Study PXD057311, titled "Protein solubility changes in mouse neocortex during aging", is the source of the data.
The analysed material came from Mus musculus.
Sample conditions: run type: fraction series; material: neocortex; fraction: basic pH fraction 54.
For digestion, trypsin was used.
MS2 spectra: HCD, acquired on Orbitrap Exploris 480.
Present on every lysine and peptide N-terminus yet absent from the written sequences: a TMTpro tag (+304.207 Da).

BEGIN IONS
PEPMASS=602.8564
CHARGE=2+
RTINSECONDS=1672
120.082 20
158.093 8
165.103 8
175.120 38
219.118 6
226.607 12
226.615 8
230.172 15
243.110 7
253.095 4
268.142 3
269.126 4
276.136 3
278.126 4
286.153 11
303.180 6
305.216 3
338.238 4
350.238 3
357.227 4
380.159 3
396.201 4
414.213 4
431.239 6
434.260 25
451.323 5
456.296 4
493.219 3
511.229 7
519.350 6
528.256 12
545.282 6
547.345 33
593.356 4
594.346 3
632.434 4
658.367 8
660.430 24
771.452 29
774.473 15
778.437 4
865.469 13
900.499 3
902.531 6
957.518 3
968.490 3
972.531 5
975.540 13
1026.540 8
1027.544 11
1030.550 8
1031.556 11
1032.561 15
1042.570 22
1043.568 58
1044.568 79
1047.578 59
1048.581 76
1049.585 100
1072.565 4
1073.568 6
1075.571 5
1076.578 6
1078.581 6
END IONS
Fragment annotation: y1 +R 175.120, y2 +Q 303.180, y3 +Q 431.239, y4 +N 545.282, y5 +I 658.367, y6 +I 771.452, b1 +E 434.260, b2 +I 547.345, b3 +I 660.430, b4 +N 774.473, b5 +Q 902.531, y1-NH3 158.093, y2-NH3 286.153, y3-NH3 414.213, y4-NH3 528.256, a2 519.350, a3 632.434, p-NH3 2+ 594.346, whole tag 305.216
Putative peptide: EIINQQR
Match confidence: 0.99
Molecular formula: C45[13C]7H90N14[15N]2O16
Theoretical neutral mass: 1203.6896 Da
Precursor error: +7.2 ppm
Explained intensity: 28%
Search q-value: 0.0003
Protein: Nuclear pore complex protein Nup214 (Nup214, Q80U93)
Residues: 860-866